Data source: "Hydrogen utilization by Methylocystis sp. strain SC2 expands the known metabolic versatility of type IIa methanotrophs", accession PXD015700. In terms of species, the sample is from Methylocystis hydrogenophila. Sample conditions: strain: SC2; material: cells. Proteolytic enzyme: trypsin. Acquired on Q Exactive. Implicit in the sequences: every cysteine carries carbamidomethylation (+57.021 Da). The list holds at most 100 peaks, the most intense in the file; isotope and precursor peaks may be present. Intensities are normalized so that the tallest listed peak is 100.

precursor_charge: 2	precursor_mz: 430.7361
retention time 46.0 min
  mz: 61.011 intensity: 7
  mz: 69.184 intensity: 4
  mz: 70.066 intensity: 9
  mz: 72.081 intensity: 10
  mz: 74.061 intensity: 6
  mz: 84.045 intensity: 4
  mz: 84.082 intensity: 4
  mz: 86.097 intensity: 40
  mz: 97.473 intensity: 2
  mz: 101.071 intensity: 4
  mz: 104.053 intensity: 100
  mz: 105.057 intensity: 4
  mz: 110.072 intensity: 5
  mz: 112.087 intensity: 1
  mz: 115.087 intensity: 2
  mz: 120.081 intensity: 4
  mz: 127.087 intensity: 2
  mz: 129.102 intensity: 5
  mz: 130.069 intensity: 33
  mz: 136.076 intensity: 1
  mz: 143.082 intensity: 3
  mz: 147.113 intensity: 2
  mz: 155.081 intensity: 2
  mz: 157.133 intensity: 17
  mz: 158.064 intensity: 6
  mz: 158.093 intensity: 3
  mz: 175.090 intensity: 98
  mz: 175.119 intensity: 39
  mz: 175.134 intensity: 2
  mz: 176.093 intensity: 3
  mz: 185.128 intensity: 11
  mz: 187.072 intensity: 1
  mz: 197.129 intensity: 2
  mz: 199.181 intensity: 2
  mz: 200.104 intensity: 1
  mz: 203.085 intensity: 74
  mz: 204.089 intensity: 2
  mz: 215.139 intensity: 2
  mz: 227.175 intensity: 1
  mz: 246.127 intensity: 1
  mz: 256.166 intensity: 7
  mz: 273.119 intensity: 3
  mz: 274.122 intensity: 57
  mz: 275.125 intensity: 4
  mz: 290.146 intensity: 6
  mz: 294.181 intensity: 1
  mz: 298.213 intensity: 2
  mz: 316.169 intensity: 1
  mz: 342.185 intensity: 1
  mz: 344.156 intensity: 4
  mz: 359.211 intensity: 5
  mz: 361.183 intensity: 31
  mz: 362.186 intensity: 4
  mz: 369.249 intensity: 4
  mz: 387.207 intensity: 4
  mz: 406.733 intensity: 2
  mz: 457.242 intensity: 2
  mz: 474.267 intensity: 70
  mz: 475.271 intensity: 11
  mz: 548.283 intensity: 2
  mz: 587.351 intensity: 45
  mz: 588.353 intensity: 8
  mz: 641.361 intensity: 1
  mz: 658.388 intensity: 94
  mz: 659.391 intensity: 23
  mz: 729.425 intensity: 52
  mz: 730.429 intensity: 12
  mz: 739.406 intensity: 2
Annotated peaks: 104.053 [immonium M]; 175.090 [a(2)]; 658.388 [y(6)]; 203.085 [b(2)]; 474.267 [y(4)]; 274.122 [b(3)]; 729.425 [y(7)]; 587.351 [y(5)]; 86.097 [immonium L/I]; 175.119 [y(1)]; 361.183 [y(3)]; 659.391 [y(6)+i]; 157.133 [int. AL-28]; 730.429 [y(7)+i]; 475.271 [y(4)+i]; 185.128 [int. AL]; 588.353 [y(5)+i]; 256.166 [int. AAL]; 290.146 [y(2)]; 359.211 [a(4)]; 275.125 [b(3)+i]; 387.207 [b(4)]; 344.156 [y(3)-17]; 105.057 [immonium M+i]; 362.186 [y(3)+i]; 369.249 [int. AALL]; 143.082 [int. AA]; 273.119 [y(2)-17]; 176.093 [a(2)+i]; 158.093 [y(1)-17]; 457.242 [y(4)-17]; 204.089 [b(2)+i]; 199.181 [int. LL-28]; 298.213 [int. ALL]; 115.087 [int. AA-28]; 246.127 [a(3)]; 294.181 [y(5)(2+)]; 641.361 [y(6)-17]; 187.072 [int. AD]; 227.175 [int. LL]; 112.087 [immonium R-17]
Call: MAALLADR (near certain)
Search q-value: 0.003 | Measured neutral mass: 859.458 Da | Order taken from the database: none